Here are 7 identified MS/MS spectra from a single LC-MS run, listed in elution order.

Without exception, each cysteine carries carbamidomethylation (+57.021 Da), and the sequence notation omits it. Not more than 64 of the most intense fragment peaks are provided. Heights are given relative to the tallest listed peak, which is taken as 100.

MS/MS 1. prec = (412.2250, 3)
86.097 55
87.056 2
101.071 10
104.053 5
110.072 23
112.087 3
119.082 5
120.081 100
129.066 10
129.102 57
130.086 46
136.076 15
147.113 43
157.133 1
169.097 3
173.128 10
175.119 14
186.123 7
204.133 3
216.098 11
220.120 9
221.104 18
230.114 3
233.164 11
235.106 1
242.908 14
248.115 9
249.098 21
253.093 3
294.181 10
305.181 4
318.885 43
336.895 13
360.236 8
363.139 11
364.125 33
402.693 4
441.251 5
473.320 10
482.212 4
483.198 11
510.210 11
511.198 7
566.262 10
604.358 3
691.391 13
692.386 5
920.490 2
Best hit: TNVTQSMIGRK (0.98)
Theoretical neutral mass: 1233.6500 Da; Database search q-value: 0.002
Peak labels:
ion	m/z
y1	147.113
y3	360.236
y4	473.320
y5	604.358
y6	691.391
y8	920.490
b2	216.098
y1-18	129.102
y1-17	130.086
imm. L/I	86.097
imm. N	87.056
imm. Q	101.071
imm. M	104.053
imm. R-17	112.087

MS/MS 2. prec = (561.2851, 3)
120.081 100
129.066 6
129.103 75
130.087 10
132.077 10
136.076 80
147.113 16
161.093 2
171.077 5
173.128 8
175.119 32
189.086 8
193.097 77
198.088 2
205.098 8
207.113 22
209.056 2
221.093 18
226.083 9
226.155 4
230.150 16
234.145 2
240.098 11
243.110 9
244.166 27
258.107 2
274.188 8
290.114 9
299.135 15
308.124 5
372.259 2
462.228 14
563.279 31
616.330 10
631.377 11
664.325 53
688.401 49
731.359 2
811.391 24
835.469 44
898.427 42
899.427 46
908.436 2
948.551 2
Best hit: NQDTSTSIFGASTKPK (0.99)
Theoretical neutral mass: 1680.8319 Da; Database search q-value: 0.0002
Peak labels:
ion	m/z
y1	147.113
y2	244.166
y3	372.259
y6	631.377
y7	688.401
y8	835.469
y9	948.551
b2	243.110
y1-18	129.103
y1-17	130.087
y2-18	226.155
b2-17	226.083
imm. F	120.081
Looks chimeric with: GYSFTTSAER [z=2] - y1 175.119, b2 221.093, b3 308.124, y4 462.228, y5 563.279, y6 664.325, y7 811.391, y8 898.427

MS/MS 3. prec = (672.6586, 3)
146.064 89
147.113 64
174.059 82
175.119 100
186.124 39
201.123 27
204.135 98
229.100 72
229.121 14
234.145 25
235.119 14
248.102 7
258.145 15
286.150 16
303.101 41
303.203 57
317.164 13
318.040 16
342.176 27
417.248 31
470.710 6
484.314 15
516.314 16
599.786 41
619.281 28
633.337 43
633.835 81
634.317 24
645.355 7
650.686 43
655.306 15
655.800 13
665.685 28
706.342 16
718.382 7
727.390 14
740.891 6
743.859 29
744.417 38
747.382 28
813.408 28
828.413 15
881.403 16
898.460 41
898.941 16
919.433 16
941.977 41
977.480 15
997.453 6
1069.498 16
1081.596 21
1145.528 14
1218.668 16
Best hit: [Acetyl]-MESSSPHHSHIVEVNVGK (0.99)
Theoretical neutral mass: 2014.9531 Da; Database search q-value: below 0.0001; Species: Arabidopsis thaliana
Peak labels:
ion	m/z
y1	147.113
y2	204.135
y3	303.203
y4	417.248
y5	516.314
y6	645.355
y10	1081.596
y11	1218.668
b1	174.059
b2	303.101
y2-18	186.124
y13-17(2+)	718.382
a1	146.064

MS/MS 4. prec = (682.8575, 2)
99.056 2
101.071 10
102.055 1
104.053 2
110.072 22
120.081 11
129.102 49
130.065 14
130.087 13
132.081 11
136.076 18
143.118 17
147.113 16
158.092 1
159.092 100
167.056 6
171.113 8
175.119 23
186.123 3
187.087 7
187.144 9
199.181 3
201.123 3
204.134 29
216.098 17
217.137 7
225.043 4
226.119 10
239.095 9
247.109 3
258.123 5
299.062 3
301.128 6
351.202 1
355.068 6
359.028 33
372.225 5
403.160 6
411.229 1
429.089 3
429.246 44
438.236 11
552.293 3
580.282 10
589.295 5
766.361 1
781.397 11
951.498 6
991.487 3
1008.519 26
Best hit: VAWGGINTHPQGK (0.99)
Theoretical neutral mass: 1363.6997 Da; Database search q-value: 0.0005
Peak labels:
ion	m/z
y1	147.113
y2	204.134
y4	429.246
y7	781.397
y9	951.498
y10	1008.519
b2	171.113
y1-18	129.102
y1-17	130.087
y2-18	186.123
y10-17	991.487
y11-17(2+)	589.295
a2	143.118
internal-NT	216.098
internal-PQ	226.119
internal-AW	258.123
internal-WGG	301.128
imm. Q	101.071
imm. H	110.072
imm. W	159.092

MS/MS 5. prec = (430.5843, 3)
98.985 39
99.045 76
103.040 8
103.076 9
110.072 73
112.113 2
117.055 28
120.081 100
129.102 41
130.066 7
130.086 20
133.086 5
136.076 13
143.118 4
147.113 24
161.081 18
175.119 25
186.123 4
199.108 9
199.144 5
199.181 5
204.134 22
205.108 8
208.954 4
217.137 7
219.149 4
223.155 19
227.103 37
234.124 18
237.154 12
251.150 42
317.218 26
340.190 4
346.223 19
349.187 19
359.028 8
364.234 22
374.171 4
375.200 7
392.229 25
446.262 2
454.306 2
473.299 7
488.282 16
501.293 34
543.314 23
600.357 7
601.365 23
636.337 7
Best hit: HIIHVFPEIGK (0.99)
Theoretical neutral mass: 1288.7292 Da; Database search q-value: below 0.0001
Peak labels:
ion	m/z
y1	147.113
y2	204.134
y3	317.218
y4	446.262
y5	543.314
b2	251.150
b3	364.234
b4	501.293
b5	600.357
y1-18	129.102
y1-17	130.086
y2-18	186.123
b3-18	346.223
a2	223.155
a4	473.299
internal-PE-28	199.108
internal-PE	227.103
internal-FPE	374.171
imm. H	110.072
imm. F	120.081

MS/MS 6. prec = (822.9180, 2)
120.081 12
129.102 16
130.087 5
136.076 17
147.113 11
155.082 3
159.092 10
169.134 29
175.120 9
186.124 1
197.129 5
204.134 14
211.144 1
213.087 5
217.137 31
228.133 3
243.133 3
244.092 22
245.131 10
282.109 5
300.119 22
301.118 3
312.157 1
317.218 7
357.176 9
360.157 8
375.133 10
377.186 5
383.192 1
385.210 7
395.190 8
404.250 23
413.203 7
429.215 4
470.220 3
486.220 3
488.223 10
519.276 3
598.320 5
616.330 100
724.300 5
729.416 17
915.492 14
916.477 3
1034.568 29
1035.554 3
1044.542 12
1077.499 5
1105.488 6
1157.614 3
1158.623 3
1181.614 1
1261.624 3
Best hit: LMDQLEWLPDSLGK (0.99)
Theoretical neutral mass: 1643.8229 Da; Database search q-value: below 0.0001
Peak labels:
ion	m/z
y1	147.113
y2	204.134
y3	317.218
y4	404.250
y5	519.276
y6	616.330
y7	729.416
y8	915.492
y9	1044.542
y10	1157.614
b2	245.131
b3	360.157
b4	488.223
y1-18	129.102
y1-17	130.087
y2-18	186.124
y6-18	598.320
a2	217.137
internal-LP	211.144
internal-PD	213.087
internal-LE	243.133
internal-DQ	244.092
internal-PDS-18	282.109
internal-PDS	300.119
internal-DQL	357.176
internal-MDQ	375.133
internal-LPDS	413.203
internal-LEW	429.215
internal-DQLE	486.220
imm. W	159.092
y10 isotope	1158.623

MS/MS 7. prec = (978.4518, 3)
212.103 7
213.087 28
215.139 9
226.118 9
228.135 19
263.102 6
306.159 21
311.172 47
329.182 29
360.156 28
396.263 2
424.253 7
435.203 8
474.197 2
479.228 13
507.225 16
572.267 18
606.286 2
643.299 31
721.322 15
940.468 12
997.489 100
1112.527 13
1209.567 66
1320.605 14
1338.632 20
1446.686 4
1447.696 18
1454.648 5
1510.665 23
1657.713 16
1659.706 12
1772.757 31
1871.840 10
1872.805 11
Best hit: GGLTINPDFFVDFGDEPDGPSLAHEMR (0.99)
Theoretical neutral mass: 2932.3338 Da; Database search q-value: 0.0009
Peak labels:
ion	m/z
y2	306.159
y3	435.203
y4	572.267
y5	643.299
y8	940.468
y9	997.489
y10	1112.527
y11	1209.567
y12	1338.632
y14	1510.665
y15	1657.713
y16	1772.757
y17	1871.840
b3	228.135
b4	329.182
y12-18	1320.605
b4-18	311.172
b5-18	424.253
internal-NP	212.103
internal-PD	213.087
internal-LT	215.139
internal-DF	263.102
internal-PDF	360.156
internal-NPDF	474.197
internal-PDFF	507.225
internal-PDFFVD	721.322

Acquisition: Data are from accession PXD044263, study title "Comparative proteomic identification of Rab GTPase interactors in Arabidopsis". The material is from Arabidopsis thaliana. The study sought candidate interactors of post-Golgi Rab GTPases in Arabidopsis roots. GFP-tagged RAB-A5c, RAB-A2a and RAB-G3f were pulled down with anti-GFP beads from crosslinked microsomes, with untagged wild-type Col-0 plants as control, about three replicates per line. Interactor lists were ranked by comparing the proteomes. Sample details: strain: Col-0; material: roots; treatment: naphthyl acetic acid; dose: 5 µM; time: 3 days after treatment (17 days growth); medium: 0.3x Murashige and Skoog, 1% sucrose, liquid; extract: anti-GFP co-immunoprecipitation of crosslinked microsomes. Protein digestion was performed with trypsin. Mass spectrometer used: Q Exactive.